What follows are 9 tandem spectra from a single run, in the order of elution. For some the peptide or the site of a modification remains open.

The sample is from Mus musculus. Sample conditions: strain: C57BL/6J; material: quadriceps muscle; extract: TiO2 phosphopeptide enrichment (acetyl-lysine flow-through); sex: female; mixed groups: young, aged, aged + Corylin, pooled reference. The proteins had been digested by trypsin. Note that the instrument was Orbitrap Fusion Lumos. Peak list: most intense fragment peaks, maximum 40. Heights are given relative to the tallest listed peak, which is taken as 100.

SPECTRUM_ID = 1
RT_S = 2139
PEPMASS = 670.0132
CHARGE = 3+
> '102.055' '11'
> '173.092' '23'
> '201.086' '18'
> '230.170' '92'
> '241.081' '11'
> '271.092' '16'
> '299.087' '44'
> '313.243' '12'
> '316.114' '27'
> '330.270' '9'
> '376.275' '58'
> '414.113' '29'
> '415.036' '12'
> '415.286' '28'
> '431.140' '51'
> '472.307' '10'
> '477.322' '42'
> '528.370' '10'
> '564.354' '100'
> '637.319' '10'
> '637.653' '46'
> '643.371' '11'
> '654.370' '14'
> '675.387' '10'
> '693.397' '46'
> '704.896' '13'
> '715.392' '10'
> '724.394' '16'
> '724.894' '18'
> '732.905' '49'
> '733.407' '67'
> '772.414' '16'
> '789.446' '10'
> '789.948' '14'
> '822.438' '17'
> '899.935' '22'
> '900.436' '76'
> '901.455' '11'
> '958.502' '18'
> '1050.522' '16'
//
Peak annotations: 564.354 [y3], 230.170 [whole tag], 376.275 [y1], 693.397 [y4], 477.322 [y2], 958.502 [b6], 822.438 [y5], 1050.522 [y8], 102.055 [E immonium], 675.387 [y4-18]
Candidate peptides: {"[+229.1629]-QDDLGK[+72.0211]GGNEESTK[+229.1629]": "40%"}

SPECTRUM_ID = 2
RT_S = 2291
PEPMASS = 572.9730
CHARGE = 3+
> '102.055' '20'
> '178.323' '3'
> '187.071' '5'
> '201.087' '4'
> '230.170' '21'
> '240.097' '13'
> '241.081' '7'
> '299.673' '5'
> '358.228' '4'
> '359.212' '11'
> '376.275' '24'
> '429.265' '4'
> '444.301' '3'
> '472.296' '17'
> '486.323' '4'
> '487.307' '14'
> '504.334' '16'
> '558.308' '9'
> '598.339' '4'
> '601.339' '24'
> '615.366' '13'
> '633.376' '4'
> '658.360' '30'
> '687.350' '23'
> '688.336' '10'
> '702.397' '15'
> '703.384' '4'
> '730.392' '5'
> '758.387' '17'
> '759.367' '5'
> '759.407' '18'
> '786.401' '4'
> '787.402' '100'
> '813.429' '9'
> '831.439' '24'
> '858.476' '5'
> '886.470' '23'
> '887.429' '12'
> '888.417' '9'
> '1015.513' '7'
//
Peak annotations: 787.402 [b5], 658.360 [b4], 376.275 [y1], 831.439 [y5], 601.339 [b3], 886.470 [b6], 230.170 [whole tag], 102.055 [E immonium], 759.407 [a5], 472.296 [b2], 504.334 [y2], 702.397 [y4], 487.307 [y2-17], 615.366 [y3-18], 359.212 [b1], 813.429 [y5-18], 1015.513 [b7], 187.071 [internal EG], 858.476 [a6], 486.323 [y2-18], 633.376 [y3], 444.301 [a2]
Candidate peptides: {"[+229.1629]-ELEGEVES[-18.0106]EQK[+229.1629]": "75%", "[+229.1629]-ELEGEVESE[-18.0106]QK[+229.1629]": "10%"}
Organism: Mus musculus

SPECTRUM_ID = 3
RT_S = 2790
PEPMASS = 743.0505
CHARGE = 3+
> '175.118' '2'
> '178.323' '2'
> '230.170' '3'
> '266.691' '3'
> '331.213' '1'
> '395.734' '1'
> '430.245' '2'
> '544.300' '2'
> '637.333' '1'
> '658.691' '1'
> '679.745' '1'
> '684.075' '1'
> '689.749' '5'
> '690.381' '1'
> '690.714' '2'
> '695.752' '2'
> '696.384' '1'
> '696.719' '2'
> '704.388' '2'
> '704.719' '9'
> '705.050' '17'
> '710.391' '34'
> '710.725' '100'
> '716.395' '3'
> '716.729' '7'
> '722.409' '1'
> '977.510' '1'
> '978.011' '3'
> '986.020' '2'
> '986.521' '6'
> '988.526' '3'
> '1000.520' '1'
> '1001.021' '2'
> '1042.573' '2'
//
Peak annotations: 710.391 [parent-98^3+], 988.526 [y6-98], 266.691 [y2^2+], 230.170 [whole tag], 544.300 [y7-98^2+], 175.118 [y1], 430.245 [y5-98^2+], 1042.573 [b7], 637.333 [y9-98^2+], 331.213 [y3^2+], 395.734 [y4^2+]
Candidate peptides: {"[+229.1629]-VRELEGEVES[+79.9663]EQ[+0.9840]K[+229.1629]R": "50%"}

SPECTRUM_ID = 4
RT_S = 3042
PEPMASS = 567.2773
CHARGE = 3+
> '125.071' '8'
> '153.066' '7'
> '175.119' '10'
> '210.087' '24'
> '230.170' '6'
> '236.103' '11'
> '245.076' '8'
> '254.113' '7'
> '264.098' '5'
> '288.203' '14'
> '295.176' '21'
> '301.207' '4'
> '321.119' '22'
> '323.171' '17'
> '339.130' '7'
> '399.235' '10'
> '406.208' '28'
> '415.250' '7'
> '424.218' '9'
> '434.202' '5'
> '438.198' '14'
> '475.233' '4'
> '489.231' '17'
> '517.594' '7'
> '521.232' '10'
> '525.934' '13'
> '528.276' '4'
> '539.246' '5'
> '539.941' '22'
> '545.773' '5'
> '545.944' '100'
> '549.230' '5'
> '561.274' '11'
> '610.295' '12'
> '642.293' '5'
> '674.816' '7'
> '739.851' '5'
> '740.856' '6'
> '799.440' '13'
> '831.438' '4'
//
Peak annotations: 545.944 [parent-64^3+], 288.203 [y2], 561.274 [parent-18^3+], 175.119 [y1], 399.235 [y3-18], 415.250 [b2], 230.170 [whole tag], 528.276 [y4-18], 301.207 [b1]
Candidate peptides: {"[+229.1629]-ANLM[+15.9949]QAEIEELR and a calcium ion in place of two protons (+37.947 Da), position not fixed by the fragments": "40%"}

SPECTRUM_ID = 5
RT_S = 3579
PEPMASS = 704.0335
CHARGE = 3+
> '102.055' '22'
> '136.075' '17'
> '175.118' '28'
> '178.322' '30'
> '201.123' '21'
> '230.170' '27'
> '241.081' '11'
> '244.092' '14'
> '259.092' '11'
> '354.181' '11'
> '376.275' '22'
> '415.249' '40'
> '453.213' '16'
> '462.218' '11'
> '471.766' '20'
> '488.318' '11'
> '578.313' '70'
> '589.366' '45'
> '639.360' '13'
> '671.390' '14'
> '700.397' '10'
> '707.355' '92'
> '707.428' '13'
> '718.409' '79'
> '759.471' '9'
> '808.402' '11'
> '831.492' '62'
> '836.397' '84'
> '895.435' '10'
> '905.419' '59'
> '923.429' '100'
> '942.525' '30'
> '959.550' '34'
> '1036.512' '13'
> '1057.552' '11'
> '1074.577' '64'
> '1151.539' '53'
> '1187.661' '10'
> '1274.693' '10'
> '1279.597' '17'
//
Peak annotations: 923.429 [b6], 707.355 [b4], 836.397 [b5], 718.409 [y5], 578.313 [b3], 1074.577 [y8], 831.492 [y6], 905.419 [b6-18], 1151.539 [b8], 589.366 [y4], 415.249 [b2], 959.550 [y7], 942.525 [y7-17], 175.118 [y1], 230.170 [whole tag], 102.055 [E immonium], 201.123 [internal SL], 471.766 [y7-17^2+], 1279.597 [b9], 136.075 [Y immonium], 244.092 [internal DQ], 1036.512 [b7], 488.318 [y3], 241.081 [internal EE-18], 1057.552 [y8-17], 259.092 [internal EE], 808.402 [a5], 1274.693 [y10], 895.435 [a6], 700.397 [y5-18], 1187.661 [y9]
Candidate peptides: {"[+229.1629]-NAYEESLDQLETLK[+72.0211]R": "75%"}

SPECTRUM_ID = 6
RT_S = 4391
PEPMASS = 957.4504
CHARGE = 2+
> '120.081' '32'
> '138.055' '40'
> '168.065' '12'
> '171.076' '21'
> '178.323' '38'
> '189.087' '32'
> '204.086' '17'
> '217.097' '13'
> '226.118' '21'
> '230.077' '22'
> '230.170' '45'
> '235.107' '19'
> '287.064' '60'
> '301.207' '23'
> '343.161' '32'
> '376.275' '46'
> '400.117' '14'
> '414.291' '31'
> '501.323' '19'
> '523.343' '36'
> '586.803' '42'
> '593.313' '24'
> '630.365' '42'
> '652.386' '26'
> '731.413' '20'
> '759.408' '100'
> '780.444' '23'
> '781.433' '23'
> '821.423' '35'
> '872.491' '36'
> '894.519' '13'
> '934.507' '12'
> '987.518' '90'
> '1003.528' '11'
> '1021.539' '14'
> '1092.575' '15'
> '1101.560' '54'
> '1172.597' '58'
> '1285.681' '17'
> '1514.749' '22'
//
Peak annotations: 759.408 [b5], 987.518 [b7], 287.064 [y2], 1172.597 [b9], 1101.560 [b8], 230.170 [whole tag], 630.365 [b4], 872.491 [b6], 189.087 [y2-98], 343.161 [internal LDN], 414.291 [b2], 301.207 [b1], 1514.749 [b12], 230.077 [internal DN], 731.413 [a5], 501.323 [b3], 1285.681 [b10]
Candidate peptides: {"[+229.1629]-AISEELDNALNDIT[+79.9663]S": "70%", "[+229.1629]-AISEELDNALNDITS[+79.9663]": "25%"}
Organism: Mus musculus

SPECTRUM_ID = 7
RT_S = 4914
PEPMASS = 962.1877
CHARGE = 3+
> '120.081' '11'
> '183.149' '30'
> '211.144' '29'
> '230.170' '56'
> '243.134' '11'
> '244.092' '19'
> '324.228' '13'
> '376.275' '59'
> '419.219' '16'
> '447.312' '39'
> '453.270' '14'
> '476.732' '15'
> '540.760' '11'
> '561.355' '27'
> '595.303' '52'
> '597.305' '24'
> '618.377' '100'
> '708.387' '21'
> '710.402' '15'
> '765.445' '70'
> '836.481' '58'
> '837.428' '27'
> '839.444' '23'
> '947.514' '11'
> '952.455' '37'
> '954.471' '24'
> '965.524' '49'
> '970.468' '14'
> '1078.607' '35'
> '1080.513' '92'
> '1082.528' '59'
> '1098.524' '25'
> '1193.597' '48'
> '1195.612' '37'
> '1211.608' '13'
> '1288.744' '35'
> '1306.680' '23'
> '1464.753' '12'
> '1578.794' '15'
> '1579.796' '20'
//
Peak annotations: 618.377 [y4], 765.445 [y5], 376.275 [y1], 836.481 [y6], 230.170 [whole tag], 965.524 [y7], 447.312 [y2], 1288.744 [y10], 1078.607 [y8], 183.149 [internal PL-28], 211.144 [internal PL], 561.355 [y3], 453.270 [internal PLLE], 324.228 [internal PLL], 120.081 [F immonium], 243.134 [internal LE], 947.514 [y7-18]
Candidate peptides: {"[+229.1629]-RDVMQQILEAT[+79.9663]PLLEAFGNAK[+229.1629] at M+2": "85%"}
Organism: Mus musculus

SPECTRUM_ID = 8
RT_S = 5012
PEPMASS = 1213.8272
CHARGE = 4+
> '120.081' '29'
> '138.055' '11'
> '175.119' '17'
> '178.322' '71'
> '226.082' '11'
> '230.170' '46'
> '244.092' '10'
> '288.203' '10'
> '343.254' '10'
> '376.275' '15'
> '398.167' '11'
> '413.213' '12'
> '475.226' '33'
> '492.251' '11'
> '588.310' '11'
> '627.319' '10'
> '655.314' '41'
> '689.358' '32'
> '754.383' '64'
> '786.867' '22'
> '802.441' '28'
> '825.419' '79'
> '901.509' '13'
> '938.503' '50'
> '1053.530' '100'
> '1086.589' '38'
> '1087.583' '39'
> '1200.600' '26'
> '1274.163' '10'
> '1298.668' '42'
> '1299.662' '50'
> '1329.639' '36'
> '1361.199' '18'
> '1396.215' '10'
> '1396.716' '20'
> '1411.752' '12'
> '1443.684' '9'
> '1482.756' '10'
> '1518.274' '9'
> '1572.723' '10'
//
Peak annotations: 1053.530 [b7], 825.419 [b5], 754.383 [b4], 1299.662 [y12 isotope], 938.503 [b6], 230.170 [whole tag], 1298.668 [y12], 655.314 [b3], 1086.589 [y10], 1329.639 [b9], 475.226 [y4], 689.358 [y6], 120.081 [F immonium], 802.441 [y7], 1200.600 [b8], 1396.716 [y24-98^2+ isotope], 175.119 [y1], 901.509 [y8], 1411.752 [y13], 588.310 [y5], 226.082 [internal EN-18], 492.251 [b2], 398.167 [internal PDGQ], 244.092 [internal EN], 1396.215 [y24-98^2+], 343.254 [b1], 1572.723 [b11], 627.319 [a3], 1274.163 [y21-17^2+], 1443.684 [b10]
Candidate peptides: {"[+229.1629]-LC[+45.9877]YVALDFENEM[+15.9949]ATAAS[+79.9663]SSSLEK[+229.1629]SYELPDGQVITIGNER at M+1": "20%", "[+229.1629]-LC[+45.9877]YVALDFENEM[+15.9949]ATAASSSSLEK[+229.1629]S[+79.9663]YELPDGQVITIGNER at M+1": "15%", "[+229.1629]-LC[+45.9877]YVALDFENEM[+15.9949]ATAASS[+79.9663]SSLEK[+229.1629]SYELPDGQVITIGNER at M+1": "15%", "[+229.1629]-LC[+45.9877]YVALDFENEM[+15.9949]ATAASSS[+79.9663]SLEK[+229.1629]SYELPDGQVITIGNER at M+1": "15%"}

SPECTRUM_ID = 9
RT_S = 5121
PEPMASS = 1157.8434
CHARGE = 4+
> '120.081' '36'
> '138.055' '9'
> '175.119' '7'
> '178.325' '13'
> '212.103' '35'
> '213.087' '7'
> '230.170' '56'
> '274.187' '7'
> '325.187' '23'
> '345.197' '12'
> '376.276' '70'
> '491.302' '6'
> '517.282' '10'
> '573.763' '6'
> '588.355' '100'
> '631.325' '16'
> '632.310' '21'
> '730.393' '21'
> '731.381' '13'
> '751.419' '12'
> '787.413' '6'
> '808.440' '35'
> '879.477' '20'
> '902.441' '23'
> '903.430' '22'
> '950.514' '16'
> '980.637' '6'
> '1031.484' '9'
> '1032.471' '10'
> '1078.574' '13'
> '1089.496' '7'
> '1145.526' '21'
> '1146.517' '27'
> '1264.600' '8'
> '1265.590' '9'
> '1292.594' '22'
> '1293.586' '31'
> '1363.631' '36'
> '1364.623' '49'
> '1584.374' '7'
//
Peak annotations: 588.355 [y3], 376.276 [y1], 230.170 [whole tag], 1364.623 [b12 isotope], 1363.631 [b12], 120.081 [F immonium], 808.440 [y5], 212.103 [internal PN], 325.187 [internal PNI], 902.441 [b7], 1292.594 [b11], 1145.526 [b10], 730.393 [b5], 879.477 [y6], 950.514 [y7], 631.325 [b4], 1078.574 [y8], 751.419 [y4], 345.197 [b1], 517.282 [b3], 1031.484 [b8], 1264.600 [a11], 213.087 [internal PD], 491.302 [y2], 787.413 [b6]
Candidate peptides: {"[+229.1629]-DATNVGDEGGFAPNILENNEALELLK[+229.1629]T[+79.9663]AIQAAGYPDK[+229.1629] at M+2": "60%", "[+229.1629]-DATNVGDEGGFAPNILEN[+0.9840]NEALELLK[+229.1629]T[+79.9663]AIQAAGYPDK[+229.1629] at M+1": "15%", "[+229.1629]-DATNVGDEGGFAPNILENN[+0.9840]EALELLK[+229.1629]T[+79.9663]AIQAAGYPDK[+229.1629] at M+1": "15%", "[+229.1629]-DATNVGDEGGFAPN[+0.9840]ILENNEALELLK[+229.1629]T[+79.9663]AIQAAGYPDK[+229.1629] at M+1": "10%"}
Organism: Mus musculus